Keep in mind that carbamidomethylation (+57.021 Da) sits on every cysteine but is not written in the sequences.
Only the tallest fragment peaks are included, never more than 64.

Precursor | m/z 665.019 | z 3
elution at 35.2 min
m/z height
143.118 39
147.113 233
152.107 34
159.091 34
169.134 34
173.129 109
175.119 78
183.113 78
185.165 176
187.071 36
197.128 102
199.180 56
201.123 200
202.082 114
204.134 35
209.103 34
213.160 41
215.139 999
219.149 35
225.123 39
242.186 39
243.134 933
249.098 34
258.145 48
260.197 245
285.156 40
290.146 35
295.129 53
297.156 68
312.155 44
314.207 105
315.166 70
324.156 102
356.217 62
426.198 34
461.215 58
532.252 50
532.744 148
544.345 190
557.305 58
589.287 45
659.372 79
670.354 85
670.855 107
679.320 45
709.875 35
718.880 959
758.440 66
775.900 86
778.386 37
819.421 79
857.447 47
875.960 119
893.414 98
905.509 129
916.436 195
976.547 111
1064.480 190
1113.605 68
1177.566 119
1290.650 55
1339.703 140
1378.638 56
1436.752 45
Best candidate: LELSNPPEHAFVDGNIIK
Reliability: 0.99
Mods: none; Elemental formula: C90H141N23O28; Bond coverage: 13 of 17; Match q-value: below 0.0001; Species: Aliivibrio salmonicida; Order not shown by the fragments: L1-E2, P7-E8, G14-I16
Annotated peaks:
ion	m/z
y1	147.11
y2	260.20
y5	544.35
y6	659.37
y7	758.44
y8	905.51
y9	976.55
y10	1113.61
y10^2	557.31
y12	1339.70
y12^2	670.35
y13	1436.75
y13^2	718.88
y14^2	775.90
y15^2	819.42
y16^2	875.96
b2	243.13
b3	356.22
y2-H2O	242.19
y13-H2O^2	709.88
b2-H2O	225.12
a2	215.14
internal LS-CO	173.13
internal LS-H2O	183.11
internal LS	201.12
internal SN	202.08
internal HA	209.10
internal GNI	285.16
internal LSN-H2O	297.16
internal LSN	315.17
internal PPE	324.16
internal PPEH	461.22
internal PPEHA	532.25
internal PPEHAF	679.32
y12^2 isotope	670.86

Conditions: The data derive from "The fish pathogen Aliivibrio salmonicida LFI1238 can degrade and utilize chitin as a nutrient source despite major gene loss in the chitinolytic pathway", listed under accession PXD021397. Sample: Aliivibrio salmonicida LFI1238. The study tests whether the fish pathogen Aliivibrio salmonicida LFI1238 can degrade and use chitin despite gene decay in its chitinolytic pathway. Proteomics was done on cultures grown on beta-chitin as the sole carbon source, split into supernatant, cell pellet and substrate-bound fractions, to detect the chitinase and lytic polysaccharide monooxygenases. Cultures in minimal medium with 1% beta-chitin harvested at mid-exponential phase; supernatant, pellet and chitin-bound fractions; BugBuster lysis, TCA precipitation, short SDS-gel cleanup, in-gel trypsin digestion, C18 ZipTip; label-free LC-MS/MS on Q Exactive. Recorded for this sample: strain: LFI1238; medium: minimal medium with 1% beta-chitin as sole carbon source; time: mid-exponential phase. enzyme=trypsin. Spectra were recorded on Q Exactive using HCD fragmentation.